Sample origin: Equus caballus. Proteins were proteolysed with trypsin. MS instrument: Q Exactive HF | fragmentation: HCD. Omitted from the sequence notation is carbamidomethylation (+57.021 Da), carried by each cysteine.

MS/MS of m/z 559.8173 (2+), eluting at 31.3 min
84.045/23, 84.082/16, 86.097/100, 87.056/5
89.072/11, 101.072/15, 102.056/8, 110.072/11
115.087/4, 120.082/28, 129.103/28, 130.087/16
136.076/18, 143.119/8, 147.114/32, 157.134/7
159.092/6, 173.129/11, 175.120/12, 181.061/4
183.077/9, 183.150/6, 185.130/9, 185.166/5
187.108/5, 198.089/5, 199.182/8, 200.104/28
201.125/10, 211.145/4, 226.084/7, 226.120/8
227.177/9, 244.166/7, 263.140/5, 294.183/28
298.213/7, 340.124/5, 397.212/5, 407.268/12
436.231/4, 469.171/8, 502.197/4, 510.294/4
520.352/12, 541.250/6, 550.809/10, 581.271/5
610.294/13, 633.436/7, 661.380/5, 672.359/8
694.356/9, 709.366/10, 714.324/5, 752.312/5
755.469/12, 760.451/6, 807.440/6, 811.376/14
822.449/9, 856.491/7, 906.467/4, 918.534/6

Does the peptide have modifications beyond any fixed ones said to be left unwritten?
No, there is none to report.

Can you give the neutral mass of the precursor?
Mass (neutral) 1117.620 Da, computed as (m/z − 1.00728) × 2.

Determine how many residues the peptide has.
Residue count: 9.

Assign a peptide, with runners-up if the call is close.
{"QNNEILLFK": "99%"}

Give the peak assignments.
84.045 -> immonium E-H2O, 84.082 -> immonium K-NH3, 86.097 -> immonium L/I, 87.056 -> immonium N, 101.072 -> a1, 102.056 -> immonium E, 120.082 -> immonium F, 129.103 -> y1-H2O, 130.087 -> y1-NH3, 147.114 -> y1, 199.182 -> internal-IL-CO, 226.084 -> b2-NH3, 227.177 -> internal-IL, 294.183 -> y2, 340.124 -> b3-NH3, 407.268 -> y3, 469.171 -> b4-NH3, 520.352 -> y4, 550.809 -> parent-H2O++, 581.271 -> b5-H2O, 633.436 -> y5, 694.356 -> b6-H2O, 807.440 -> b7-H2O

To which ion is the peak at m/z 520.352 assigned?
The ion y4 accounts for m/z 520.352: the last 4 residues (LLFK), charge 1+.

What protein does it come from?
Pentraxin family member (CRP, F6PZG1), residues 76 to 84.

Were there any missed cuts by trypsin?
Missed sites: 0.

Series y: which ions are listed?
y1, y2, y3, y4 and y5.